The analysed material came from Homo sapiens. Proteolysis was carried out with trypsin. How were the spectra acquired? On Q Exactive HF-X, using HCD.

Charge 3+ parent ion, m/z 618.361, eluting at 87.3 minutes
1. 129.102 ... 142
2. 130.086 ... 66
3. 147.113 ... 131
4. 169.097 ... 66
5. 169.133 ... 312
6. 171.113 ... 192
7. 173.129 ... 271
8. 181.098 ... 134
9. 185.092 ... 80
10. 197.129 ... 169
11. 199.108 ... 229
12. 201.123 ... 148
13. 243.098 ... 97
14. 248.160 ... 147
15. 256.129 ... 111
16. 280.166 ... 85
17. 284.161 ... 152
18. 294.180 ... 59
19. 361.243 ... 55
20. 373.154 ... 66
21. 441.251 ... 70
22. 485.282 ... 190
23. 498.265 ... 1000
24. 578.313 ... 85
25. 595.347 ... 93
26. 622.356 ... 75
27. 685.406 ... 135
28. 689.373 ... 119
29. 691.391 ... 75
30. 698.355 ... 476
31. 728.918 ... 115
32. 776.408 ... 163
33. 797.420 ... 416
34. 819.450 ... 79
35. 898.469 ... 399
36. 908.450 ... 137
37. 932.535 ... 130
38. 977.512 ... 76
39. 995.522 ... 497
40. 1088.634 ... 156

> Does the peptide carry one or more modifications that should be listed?
None to report.

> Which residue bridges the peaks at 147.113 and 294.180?
The separation is 147.067, consistent with phenylalanine (F) at residue mass 147.068.

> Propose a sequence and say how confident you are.
LSPVSPALGVLQLHFFK
How sure: very high

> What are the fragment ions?
129.102,y1-H2O
130.086,y1-NH3
147.113,y1
173.129,a2
201.123,b2
256.129,internal SPA
280.166,b3-H2O
284.161,internal SPV
294.180,y2
441.251,y3
578.313,y4
685.406,y12(2+)
691.391,y5
728.918,y13(2+)
819.450,y6
932.535,y7
1088.634,y9

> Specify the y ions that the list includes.
y1, y2, y3, y4, y5, y6, y7, y9, y12 and y13.

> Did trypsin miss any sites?
The peptide contains none.

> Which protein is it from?
tRNA wybutosine-synthesizing protein 4 (LCMT2, O60294), residues 437 to 453.